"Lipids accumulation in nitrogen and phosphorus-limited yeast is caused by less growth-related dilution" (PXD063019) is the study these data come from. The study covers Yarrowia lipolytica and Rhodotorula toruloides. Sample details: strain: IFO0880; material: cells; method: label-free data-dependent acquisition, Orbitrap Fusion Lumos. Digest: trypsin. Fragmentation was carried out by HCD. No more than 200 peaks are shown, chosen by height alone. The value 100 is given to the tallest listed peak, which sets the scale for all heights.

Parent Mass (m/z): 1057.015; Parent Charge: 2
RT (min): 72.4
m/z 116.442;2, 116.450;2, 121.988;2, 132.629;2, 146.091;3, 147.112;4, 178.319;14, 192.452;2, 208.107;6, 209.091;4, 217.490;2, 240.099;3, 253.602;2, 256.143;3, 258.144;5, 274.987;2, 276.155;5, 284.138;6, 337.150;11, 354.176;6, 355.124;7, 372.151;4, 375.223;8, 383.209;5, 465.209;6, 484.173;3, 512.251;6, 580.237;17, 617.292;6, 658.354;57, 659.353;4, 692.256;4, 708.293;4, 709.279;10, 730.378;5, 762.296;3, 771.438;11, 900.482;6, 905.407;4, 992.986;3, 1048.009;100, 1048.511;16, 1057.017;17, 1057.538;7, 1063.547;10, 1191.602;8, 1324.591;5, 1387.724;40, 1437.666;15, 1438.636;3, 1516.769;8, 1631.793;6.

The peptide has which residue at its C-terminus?
K (lysine).

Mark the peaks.
147.112 y1 +K, 276.155 y2 +E, 375.223 y3 +V, 658.354 y5 +PW, 771.438 y6 +L, 900.482 y7 +E, 1063.547 y8 +Y, 1191.602 y9 +Q, 1387.724 y11 +PV, 1516.769 y12 +E, 1631.793 y13 +D, 992.986 y16(2+) +PQQ, 354.176 b3 +QPQ, 258.144 y2-H2O, 208.107 b2-H2O, 209.091 b2-NH3, 337.150 b3-NH3, 465.209 b4-NH3, 580.237 b5-NH3, 708.293 b6-H2O, 709.279 b6-NH3, 905.407 b8-NH3, 1437.666 b12-H2O, 1438.636 b12-NH3, 1048.009 precursor-H2O(2+), 1057.017 precursor(2+), 256.143 internal PW-CO, 284.138 internal PW, 372.151 internal QQD, 383.209 internal PWV, 512.251 internal PWVE, 617.292 internal PVQYE, 730.378 internal PVQYEL, 659.353 y5 iso1, 1048.511 precursor-H2O(2+) iso1

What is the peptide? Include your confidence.
QPQQDEPVQYELPWVEK
Est. probability: 0.99

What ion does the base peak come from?
Ion: precursor-H2O(2+). m/z: 1048.009. Corresponds to the whole peptide after loss of water.

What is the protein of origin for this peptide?
Replication factor C subunit 4 (RHTO0S_08e02564g, A0A061B0W2, Rhodotorula toruloides), residues 18 to 34.

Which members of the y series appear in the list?
y1, y2, y3, y5, y6, y7, y8, y9, y11, y12, y13 and y16.